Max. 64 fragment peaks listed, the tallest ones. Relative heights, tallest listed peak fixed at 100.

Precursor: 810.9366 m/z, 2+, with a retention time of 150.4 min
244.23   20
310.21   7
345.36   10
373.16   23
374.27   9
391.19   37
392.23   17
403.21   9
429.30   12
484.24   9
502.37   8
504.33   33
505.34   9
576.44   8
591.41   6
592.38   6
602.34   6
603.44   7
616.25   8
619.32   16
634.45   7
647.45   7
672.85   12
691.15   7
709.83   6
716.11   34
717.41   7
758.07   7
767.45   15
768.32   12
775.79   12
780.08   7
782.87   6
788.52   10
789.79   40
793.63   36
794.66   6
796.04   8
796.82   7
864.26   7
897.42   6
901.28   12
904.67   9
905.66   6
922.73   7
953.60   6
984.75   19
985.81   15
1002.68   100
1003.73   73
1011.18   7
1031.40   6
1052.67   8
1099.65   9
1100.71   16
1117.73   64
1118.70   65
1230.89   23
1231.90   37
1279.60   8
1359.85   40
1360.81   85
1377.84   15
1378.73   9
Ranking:
1. [+43.0058]-FSILDPVNTFTVPK, 70%
2. something else, 30%
Peaks accounted for:
244.23   20 <y2>
310.21   7 <unknown>
345.36   10 <unknown>
373.16   23 <b3-H2O>
374.27   9 <unknown>
391.19   37 <b3>
392.23   17 <unknown>
403.21   9 <unknown>
429.30   12 <unknown>
484.24   9 <unknown>
502.37   8 <unknown>
504.33   33 <b4>
505.34   9 <b4 iso1>
576.44   8 <unknown>
591.41   6 <unknown>
592.38   6 <unknown>
602.34   6 <b5-NH3>
603.44   7 <unknown>
616.25   8 <y11++>
619.32   16 <b5>
634.45   7 <unknown>
647.45   7 <unknown>
672.85   12 <y12++>
691.15   7 <unknown>
709.83   6 <unknown>
716.11   34 <y13++>
717.41   7 <unknown>
758.07   7 <unknown>
767.45   15 <unknown>
768.32   12 <unknown>
775.79   12 <unknown>
780.08   7 <unknown>
782.87   6 <unknown>
788.52   10 <y7-H2O>
789.79   40 <unknown>
793.63   36 <unknown>
794.66   6 <unknown>
796.04   8 <unknown>
796.82   7 <unknown>
864.26   7 <unknown>
897.42   6 <unknown>
901.28   12 <unknown>
904.67   9 <unknown>
905.66   6 <unknown>
922.73   7 <unknown>
953.60   6 <unknown>
984.75   19 <y9-H2O>
985.81   15 <unknown>
1002.68   100 <y9>
1003.73   73 <y9 iso1>
1011.18   7 <unknown>
1031.40   6 <unknown>
1052.67   8 <unknown>
1099.65   9 <y10-H2O>
1100.71   16 <y10-NH3>
1117.73   64 <y10>
1118.70   65 <unknown>
1230.89   23 <y11>
1231.90   37 <unknown>
1279.60   8 <unknown>
1359.85   40 <b12-H2O>
1360.81   85 <b12-NH3>
1377.84   15 <b12>
1378.73   9 <b12 iso1>

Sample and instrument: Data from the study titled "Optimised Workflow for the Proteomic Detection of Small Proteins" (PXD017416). Source species: Bacillus subtilis subsp. subtilis str. 168. Enzyme used for proteolysis: trypsin. The technique used to fragment the peptides was CID. Fragment m/z values are accurate only to about 0.5.